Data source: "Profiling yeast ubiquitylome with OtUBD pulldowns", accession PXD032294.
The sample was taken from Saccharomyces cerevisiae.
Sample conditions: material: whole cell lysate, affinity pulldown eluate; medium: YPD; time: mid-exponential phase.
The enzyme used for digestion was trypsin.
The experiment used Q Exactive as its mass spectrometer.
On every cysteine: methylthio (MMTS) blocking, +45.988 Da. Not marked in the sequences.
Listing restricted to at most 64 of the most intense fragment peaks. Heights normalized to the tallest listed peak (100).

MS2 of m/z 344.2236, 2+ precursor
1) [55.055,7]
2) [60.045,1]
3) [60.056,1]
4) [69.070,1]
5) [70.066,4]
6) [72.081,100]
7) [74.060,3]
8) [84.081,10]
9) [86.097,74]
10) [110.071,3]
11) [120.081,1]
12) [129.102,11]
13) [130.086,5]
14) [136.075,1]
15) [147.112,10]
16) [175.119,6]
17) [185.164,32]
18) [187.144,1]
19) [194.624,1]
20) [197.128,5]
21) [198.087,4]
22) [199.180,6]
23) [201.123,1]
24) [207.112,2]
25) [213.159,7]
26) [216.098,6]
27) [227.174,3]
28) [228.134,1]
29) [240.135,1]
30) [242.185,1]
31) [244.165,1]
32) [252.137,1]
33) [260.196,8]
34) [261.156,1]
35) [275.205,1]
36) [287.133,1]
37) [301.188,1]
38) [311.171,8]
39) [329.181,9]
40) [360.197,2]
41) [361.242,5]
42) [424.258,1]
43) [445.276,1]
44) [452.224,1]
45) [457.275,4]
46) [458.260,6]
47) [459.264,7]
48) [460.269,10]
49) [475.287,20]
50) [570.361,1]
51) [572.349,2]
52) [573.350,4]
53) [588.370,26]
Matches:
* VLIASGK: favoured, 65%
* none of these: outside chance, 35%
Neutral mass: 686.433 Da
Annotated peaks: 60.045 -> immonium S, 72.081 -> immonium V, 84.081 -> immonium K-NH3, 86.097 -> immonium L/I, 129.102 -> y1-H2O, 130.086 -> y1-NH3, 147.112 -> y1, 185.164 -> a2, 198.087 -> internal ASG-H2O, 199.180 -> internal LI-CO, 213.159 -> b2, 216.098 -> internal ASG, 227.174 -> internal LI, 329.181 -> internal IASG, 457.275 -> y5-H2O, 458.260 -> y5-NH3, 475.287 -> y5, 570.361 -> y6-H2O, 588.370 -> y6